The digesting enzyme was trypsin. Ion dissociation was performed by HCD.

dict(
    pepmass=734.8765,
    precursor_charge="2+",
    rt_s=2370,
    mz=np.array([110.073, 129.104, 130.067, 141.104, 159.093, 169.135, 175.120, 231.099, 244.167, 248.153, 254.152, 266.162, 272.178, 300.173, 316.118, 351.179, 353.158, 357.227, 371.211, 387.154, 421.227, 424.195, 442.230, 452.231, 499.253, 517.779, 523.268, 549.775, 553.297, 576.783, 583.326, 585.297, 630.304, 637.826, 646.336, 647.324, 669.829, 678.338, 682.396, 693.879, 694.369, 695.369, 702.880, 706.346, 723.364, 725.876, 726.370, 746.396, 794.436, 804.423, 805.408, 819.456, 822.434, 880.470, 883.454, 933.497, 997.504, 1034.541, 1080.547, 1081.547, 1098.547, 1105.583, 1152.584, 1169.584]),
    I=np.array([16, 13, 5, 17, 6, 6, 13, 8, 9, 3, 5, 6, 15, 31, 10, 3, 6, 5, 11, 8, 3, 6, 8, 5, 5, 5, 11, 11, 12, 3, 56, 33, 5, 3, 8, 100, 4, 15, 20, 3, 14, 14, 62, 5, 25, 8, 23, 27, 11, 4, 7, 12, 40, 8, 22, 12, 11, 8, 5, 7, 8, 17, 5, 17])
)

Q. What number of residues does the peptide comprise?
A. The peptide has 12 residues.

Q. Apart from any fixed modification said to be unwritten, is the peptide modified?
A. Yes, as follows: oxidation on M10.

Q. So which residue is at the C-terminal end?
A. R, that is, arginine.

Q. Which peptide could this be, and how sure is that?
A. LWATNHVPEM[+15.9949]VR (prob. 99%)

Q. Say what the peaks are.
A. 175.120 y1, 421.227 y3, 647.324 y5, 746.396 y6, 883.454 y7, 442.230 y7^2, 997.504 y8, 499.253 y8^2, 1098.547 y9, 549.775 y9^2, 1169.584 y10, 585.297 y10^2, 678.338 y11^2, 300.173 b2, 371.211 b3, 723.364 b6, 822.434 b7, 357.227 y3-64, 583.326 y5-64, 630.304 y5-17, 682.396 y6-64, 819.456 y7-64, 933.497 y8-64, 517.779 y9-64^2, 1105.583 y10-64, 553.297 y10-64^2, 576.783 y10-17^2, 646.336 y11-64^2, 669.829 y11-17^2, 804.423 b7-18, 805.408 b7-17, 272.178 a2, 695.369 a6, 794.436 a7, 702.880 precursor-64^2, 725.876 precursor-18^2, 726.370 precursor-17^2, 351.179 internal-NHV, 353.158 internal-TNH, 424.195 internal-ATNH, 452.231 internal-TNHV, 110.073 immonium H, 159.093 immonium W

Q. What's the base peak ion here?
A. The ion at m/z 647.324 is y5, corresponding to the last 5 residues (PEMVR), charge 1+.

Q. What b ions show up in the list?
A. b2, b3, b6 and b7.